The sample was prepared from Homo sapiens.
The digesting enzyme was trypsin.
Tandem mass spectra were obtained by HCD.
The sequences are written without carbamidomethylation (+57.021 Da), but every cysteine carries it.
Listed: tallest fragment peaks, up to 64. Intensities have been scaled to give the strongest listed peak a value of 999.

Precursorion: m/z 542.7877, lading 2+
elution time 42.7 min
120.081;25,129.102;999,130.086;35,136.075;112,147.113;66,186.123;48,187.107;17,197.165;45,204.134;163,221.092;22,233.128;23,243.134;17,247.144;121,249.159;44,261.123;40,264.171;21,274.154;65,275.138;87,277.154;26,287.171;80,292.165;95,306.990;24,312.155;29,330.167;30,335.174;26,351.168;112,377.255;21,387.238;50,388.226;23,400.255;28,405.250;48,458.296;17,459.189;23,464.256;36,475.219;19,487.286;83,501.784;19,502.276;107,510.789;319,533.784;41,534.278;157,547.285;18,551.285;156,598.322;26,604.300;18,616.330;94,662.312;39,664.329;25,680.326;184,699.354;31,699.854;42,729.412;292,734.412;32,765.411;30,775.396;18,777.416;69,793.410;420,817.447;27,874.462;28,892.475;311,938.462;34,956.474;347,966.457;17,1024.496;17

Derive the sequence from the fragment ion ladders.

The neutral mass is 1083.561 Da for the 2+ precursor at m/z 542.7877.

y series, C-terminal end first, starting from the mass of water plus a proton (19.018):
y1 147.113: +128.095 = K
y2 204.134: +57.021 = G
y3 351.168: +147.034 = M(+15.99)
y4 464.256: +113.088 = L/I
y5 551.285: +87.029 = S
y6 680.326: +129.041 = E
y7 793.410: +113.084 = L/I
y8 956.474: +163.064 = Y
Final y -> MH+: 128.09 = K

b ions read from the N-terminal end; the starting point is a proton (1.007):
b2 292.165: +291.158 = a gap, perhaps K + Y
b3 405.250: +113.085 = L/I
b(n) 734.412: +329.162 = an unassigned stretch
b(n) 938.462: +204.050 = a gap, perhaps G + M(+15.99)
From: last b ion; to: whole peptide (MH+ - H2O); difference: 128.10 = K

The sequence assigned to this spectrum is KYLESLM(+15.99)GK, and its computed mass is 1083.563 Da. The masses do not tell L from I, so that choice is not read from the ladders.

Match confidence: high, 99%
Annotation: 147.11 [y1+] | 204.13 [y2+] | 351.17 [y3+] | 464.26 [y4+] | 551.29 [y5+] | 680.33 [y6+] | 793.41 [y7+] | 956.47 [y8+] | 292.17 [b2+] | 405.25 [b3+] | 734.41 [b6+] | 938.46 [b8+] | 129.10 [y1-H2O+] | 130.09 [y1-NH3+] | 186.12 [y2-H2O+] | 187.11 [y2-NH3+] | 287.17 [y3-CH4SO+] | 400.26 [y4-CH4SO+] | 487.29 [y5-CH4SO+] | 616.33 [y6-CH4SO+] | 662.31 [y6-H2O+] | 729.41 [y7-CH4SO+] | 775.40 [y7-H2O+] | 892.48 [y8-CH4SO+] | 274.15 [b2-H2O+] | 275.14 [b2-NH3+] | 387.24 [b3-H2O+] | 388.23 [b3-NH3+] | 604.30 [b5-NH3+] | 817.45 [b7-CH4SO+] | 874.46 [b8-CH4SO+] | 264.17 [a2+] | 377.26 [a3+] | 510.79 [p-CH4SO++] | 533.78 [p-H2O++] | 534.28 [p-NH3++] | 243.13 [internal-LE] | 249.16 [internal-YL-CO] | 277.15 [internal-YL] | 312.16 [internal-LES-H2O] | 330.17 [internal-LES] | 136.08 [immonium Y]